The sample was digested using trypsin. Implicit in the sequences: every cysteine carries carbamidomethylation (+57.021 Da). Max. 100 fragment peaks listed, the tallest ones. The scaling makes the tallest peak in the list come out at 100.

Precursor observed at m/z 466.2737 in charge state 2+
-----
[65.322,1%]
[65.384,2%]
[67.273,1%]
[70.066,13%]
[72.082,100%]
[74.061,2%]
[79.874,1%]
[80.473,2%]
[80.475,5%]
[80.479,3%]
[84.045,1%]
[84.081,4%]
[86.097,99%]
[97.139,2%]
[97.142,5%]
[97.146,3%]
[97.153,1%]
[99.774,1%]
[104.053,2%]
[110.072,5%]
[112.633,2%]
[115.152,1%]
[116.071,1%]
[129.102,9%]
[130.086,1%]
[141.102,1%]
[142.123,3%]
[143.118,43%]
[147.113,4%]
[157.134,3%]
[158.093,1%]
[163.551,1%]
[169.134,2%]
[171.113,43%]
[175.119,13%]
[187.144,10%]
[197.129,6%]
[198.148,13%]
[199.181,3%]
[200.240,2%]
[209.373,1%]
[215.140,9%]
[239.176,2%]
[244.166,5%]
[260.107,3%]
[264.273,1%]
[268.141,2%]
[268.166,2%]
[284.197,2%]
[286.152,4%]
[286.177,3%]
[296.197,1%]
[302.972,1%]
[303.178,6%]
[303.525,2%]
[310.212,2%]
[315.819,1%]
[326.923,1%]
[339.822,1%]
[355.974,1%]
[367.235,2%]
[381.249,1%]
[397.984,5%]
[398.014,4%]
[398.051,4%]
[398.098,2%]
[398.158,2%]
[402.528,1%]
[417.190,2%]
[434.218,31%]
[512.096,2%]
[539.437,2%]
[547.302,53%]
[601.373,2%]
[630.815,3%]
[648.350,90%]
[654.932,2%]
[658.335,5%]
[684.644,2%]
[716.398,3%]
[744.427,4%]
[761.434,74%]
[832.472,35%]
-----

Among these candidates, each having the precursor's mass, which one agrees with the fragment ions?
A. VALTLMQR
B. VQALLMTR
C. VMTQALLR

Option A, VALTLMQR. Series b and y, matched ions: 9 for A, 2 for B and 2 for C.

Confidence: 99%
Ion assignments:
| m/z | ion |
|---|---|
| 72.082 | imm V |
| 74.061 | imm T |
| 84.045 | imm Q-NH3 |
| 86.097 | imm L/I |
| 104.053 | imm M |
| 143.118 | a2 |
| 158.093 | y1-NH3 |
| 171.113 | b2 |
| 175.119 | y1 |
| 187.144 | int. LT-CO |
| 197.129 | int. LT-H2O |
| 215.140 | int. LT |
| 260.107 | int. MQ |
| 268.166 | int. ALT-H2O |
| 284.197 | b3 |
| 286.152 | y2-NH3 |
| 286.177 | int. ALT |
| 303.178 | y2 |
| 367.235 | b4-H2O |
| 417.190 | y3-NH3 |
| 434.218 | y3 |
| 547.302 | y4 |
| 648.350 | y5 |
| 761.434 | y6 |
| 832.472 | y7 |